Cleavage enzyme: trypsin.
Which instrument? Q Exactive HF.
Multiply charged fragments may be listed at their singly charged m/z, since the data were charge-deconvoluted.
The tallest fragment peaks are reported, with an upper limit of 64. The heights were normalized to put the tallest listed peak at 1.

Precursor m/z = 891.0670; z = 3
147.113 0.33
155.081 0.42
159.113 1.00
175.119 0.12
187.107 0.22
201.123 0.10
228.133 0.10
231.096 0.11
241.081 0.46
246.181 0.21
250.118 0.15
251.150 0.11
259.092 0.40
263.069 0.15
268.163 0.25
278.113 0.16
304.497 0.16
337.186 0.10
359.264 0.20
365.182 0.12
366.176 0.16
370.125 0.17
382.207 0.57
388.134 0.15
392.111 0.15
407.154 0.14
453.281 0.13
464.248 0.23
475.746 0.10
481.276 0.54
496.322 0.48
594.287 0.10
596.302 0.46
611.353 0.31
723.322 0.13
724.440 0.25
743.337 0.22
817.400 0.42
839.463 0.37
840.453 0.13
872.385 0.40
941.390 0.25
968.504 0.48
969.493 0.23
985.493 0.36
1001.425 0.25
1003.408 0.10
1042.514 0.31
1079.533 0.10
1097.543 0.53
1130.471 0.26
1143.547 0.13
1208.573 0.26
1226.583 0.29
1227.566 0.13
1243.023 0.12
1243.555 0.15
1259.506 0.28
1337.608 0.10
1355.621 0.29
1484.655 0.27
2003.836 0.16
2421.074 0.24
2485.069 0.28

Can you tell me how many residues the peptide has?
Residue count: 23.

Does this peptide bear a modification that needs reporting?
Yes. Modification list: oxidation on M9.

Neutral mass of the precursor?
2670.179 Da, obtained as 3 × (m/z − 1.00728).

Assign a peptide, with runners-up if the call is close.
1. SVPGLNVDM[+15.9949]EEEEEEEDIDHLVK (0.98)

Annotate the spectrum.
y1 = 147.11 | a2 = 159.11 | b2 = 187.11 | y2 = 246.18 | PGL internal = 268.16 | y3 = 359.26 | IDH internal = 366.18 | EEE-H2O internal = 370.13 | PGLN internal = 382.21 | EEE internal = 388.13 | DM[+15.9949]E internal = 392.11 | y8-H2O^2 = 475.75 | PGLNV internal = 481.28 | y4 = 496.32 | PGLNVD internal = 596.30 | y5 = 611.35 | y6 = 724.44 | y7 = 839.46 | y8 = 968.50 | y9-H2O = 1079.53 | y9 = 1097.54 | y10-H2O = 1208.57 | y10 = 1226.58 | y11-H2O = 1337.61 | y11 = 1355.62 | y12 = 1484.66 | y21-CH4SO = 2421.07 | y21 = 2485.07

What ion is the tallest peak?
The annotation at m/z 159.113 is a2, which stands for the first 2 residues (SV), charge 1+, minus CO.

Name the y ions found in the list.
y1, y2, y3, y4, y5, y6, y7, y8, y9, y10, y11, y12 and y21.

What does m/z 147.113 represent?
The peak at m/z 147.113 comes from y1, that is, the last residue (K), charge 1+.